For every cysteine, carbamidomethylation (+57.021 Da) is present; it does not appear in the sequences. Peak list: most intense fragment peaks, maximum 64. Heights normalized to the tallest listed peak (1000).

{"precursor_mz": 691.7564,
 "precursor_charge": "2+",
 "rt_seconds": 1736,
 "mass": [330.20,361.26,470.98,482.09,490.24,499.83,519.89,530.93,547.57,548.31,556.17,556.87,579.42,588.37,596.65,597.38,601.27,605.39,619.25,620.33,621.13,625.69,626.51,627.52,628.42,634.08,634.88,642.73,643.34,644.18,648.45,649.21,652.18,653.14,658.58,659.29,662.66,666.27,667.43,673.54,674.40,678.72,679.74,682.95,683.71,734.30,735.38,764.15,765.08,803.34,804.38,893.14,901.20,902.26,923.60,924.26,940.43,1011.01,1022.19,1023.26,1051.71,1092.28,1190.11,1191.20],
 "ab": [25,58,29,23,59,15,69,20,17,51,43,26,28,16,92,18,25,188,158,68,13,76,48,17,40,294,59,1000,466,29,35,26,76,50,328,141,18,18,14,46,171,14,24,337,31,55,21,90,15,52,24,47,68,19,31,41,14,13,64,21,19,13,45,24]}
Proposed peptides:
* [Acetyl]-MNGHS[Phospho]DEESVR [near certain]
Elemental formula: C50H80N17O25PS | Matched intensity: 50% | Backbone bonds with an ion: 7 of 10 | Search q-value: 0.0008 | From protein: Chromodomain-helicase-DNA-binding protein 1 (Chd1, P40201) | Residues: 1-11 | Stretches of unproven order: G3-H4, S9-R11
Interpreted peaks:
| m/z | ion |
|---|---|
| 361.26 | y(3) |
| 482.09 | b(4) |
| 490.24 | y(4) |
| 548.31 | y(9)(2+) |
| 601.27 | y(5)-H2O |
| 605.39 | y(10)(2+) |
| 619.25 | y(5) |
| 620.33 | y(5) isotope |
| 642.73 | precursor-H3PO4(2+) |
| 666.27 | b(6)-H3PO4 |
| 682.95 | precursor-H2O(2+) |
| 734.30 | y(6) |
| 735.38 | y(6) isotope |
| 764.15 | b(6) |
| 765.08 | b(6) isotope |
| 803.34 | y(7)-H3PO4 |
| 804.38 | y(7)-H3PO4 isotope |
| 893.14 | b(7) |
| 901.20 | y(7) |
| 902.26 | y(7) isotope |
| 924.26 | b(8)-H3PO4 |
| 940.43 | y(8)-H3PO4 |
| 1022.19 | b(8) |
| 1023.26 | b(8) isotope |
| 1092.28 | b(9)-NH3 |

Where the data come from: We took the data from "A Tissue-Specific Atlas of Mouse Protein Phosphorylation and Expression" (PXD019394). The sample analysed here came from Mus musculus. Sample details: run type: fraction series; material: testis; extract: phosphopeptides, SCX-IMAC enrichment; fraction: 4. The protease used was trypsin. Tandem mass spectra were obtained on LTQ Orbitrap by means of CID fragmentation. Fragment m/z values are accurate only to about 0.5.